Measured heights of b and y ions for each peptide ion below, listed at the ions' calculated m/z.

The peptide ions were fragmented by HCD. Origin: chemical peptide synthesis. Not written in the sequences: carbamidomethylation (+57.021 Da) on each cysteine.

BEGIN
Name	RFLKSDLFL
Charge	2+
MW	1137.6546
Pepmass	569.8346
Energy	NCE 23
mz|height|Ion
132.10|0.070|y1
279.17|0.300|y2
374.21|0.040|b6²⁺
392.25|0.030|y3
417.26|0.140|b3
430.75|0.200|b7²⁺
504.29|1.000|b8²⁺
545.36|0.120|b4
632.39|0.030|b5
722.41|0.010|y6
747.41|0.170|b6
860.50|0.330|b7
982.56|0.010|y8
1007.57|0.070|b8
END

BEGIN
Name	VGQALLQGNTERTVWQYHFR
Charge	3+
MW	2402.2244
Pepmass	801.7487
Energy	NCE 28
mz|height|Ion
157.10|0.040|b2
175.12|0.030|y1
285.16|0.210|b3
356.19|0.150|b4
459.25|0.020|y3
468.73|0.020|y6²⁺
469.28|0.120|b5
582.36|0.060|b6
622.31|0.030|y4
646.84|0.040|y9²⁺
684.87|0.030|b13²⁺
710.42|0.030|b7
711.36|0.030|y10²⁺
750.37|0.050|y5
761.88|0.040|y11²⁺
818.90|0.050|y12²⁺
847.41|0.530|y13²⁺
911.44|0.670|y14²⁺
936.45|0.110|y6
967.98|1.000|y15²⁺
1024.53|0.520|y16²⁺
1060.05|0.500|y17²⁺
1124.07|0.040|y18²⁺
1152.59|0.120|y19²⁺
END

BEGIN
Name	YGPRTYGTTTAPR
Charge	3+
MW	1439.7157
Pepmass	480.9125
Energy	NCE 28
mz|height|Ion
175.12|0.070|y1
221.09|0.140|b2
222.63|0.050|y4²⁺
272.17|0.270|y2
273.16|0.090|y5²⁺
343.21|0.440|y3
369.68|0.010|b6²⁺
398.19|0.040|b7²⁺
444.26|1.000|y4
448.72|0.040|b8²⁺
474.25|0.020|b4
545.30|0.650|y5
562.30|0.020|y10²⁺
575.29|0.100|b5
610.82|0.590|y11²⁺
639.33|0.810|y12²⁺
646.35|0.090|y6
703.37|0.160|y7
738.36|0.120|b6
795.38|0.350|b7
896.43|0.240|b8
997.47|0.020|b9
END

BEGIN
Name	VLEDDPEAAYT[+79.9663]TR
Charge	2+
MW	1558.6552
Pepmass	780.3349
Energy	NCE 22
mz|height|Ion
175.12|0.050|y1
213.16|0.450|b2
276.17|0.140|y2
342.20|0.240|b3
457.23|0.090|b4
494.71|0.090|y8²⁺
552.22|0.030|y9²⁺
572.26|0.640|b5
620.24|0.300|y4
669.31|0.040|b6
674.26|0.400|y11²⁺
691.28|0.320|y5
730.80|0.210|y12²⁺
762.32|0.260|y6
798.35|0.120|b7
869.39|0.180|b8
891.36|0.040|y7
940.43|0.200|b9
988.41|1.000|y8
1103.44|0.320|y9
1218.47|0.340|y10
1347.51|0.260|y11
1460.59|0.030|y12
END

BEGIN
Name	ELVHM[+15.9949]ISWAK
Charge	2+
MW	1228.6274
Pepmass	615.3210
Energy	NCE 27
mz|height|Ion
147.11|0.410|y1
218.15|0.350|y2
243.13|0.720|b2
342.20|0.090|b3
404.23|0.150|y3
444.72|0.990|y7²⁺
479.26|0.160|b4
491.26|0.250|y4
494.26|1.000|y8²⁺
550.80|0.250|y9²⁺
604.35|0.220|y5
626.30|0.150|b5
739.38|0.150|b6
751.38|0.420|y6
826.41|0.160|b7
888.44|0.610|y7
987.51|0.280|y8
1012.49|0.090|b8
1083.53|0.180|b9
END

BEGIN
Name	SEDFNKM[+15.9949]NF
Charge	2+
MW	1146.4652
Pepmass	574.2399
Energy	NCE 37
mz|height|Ion
166.09|0.240|y1
217.08|1.000|b2
280.13|0.070|y2
332.11|0.590|b3
427.16|0.130|y3
479.18|0.030|b4
555.26|0.150|y4
593.22|0.040|b5
669.30|0.150|y5
721.32|0.070|b6
816.37|0.050|y6
931.40|0.080|y7
982.39|0.020|b8
END